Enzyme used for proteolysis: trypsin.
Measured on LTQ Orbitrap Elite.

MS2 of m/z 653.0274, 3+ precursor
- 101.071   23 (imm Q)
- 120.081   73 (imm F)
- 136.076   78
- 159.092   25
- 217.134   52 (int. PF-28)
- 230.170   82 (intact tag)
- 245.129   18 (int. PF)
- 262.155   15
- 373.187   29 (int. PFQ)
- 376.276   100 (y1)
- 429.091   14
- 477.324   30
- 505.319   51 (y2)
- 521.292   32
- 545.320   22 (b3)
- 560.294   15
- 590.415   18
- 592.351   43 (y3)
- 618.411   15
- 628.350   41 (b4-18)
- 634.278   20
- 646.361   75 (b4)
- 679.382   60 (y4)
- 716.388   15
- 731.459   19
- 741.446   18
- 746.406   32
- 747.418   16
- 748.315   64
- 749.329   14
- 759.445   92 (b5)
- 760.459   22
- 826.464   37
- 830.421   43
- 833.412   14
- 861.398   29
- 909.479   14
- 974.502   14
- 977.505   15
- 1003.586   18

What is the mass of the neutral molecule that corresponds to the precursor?
1956.060 Da [(m/z − 1.00728) × 3].

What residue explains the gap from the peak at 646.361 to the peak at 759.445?
Measured gap 113.084 versus residue mass 113.084: a match to leucine or isoleucine (L/I).

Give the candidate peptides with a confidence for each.
  (tmt)-DSLTLPFQFSSEK(tmt) (almost certain)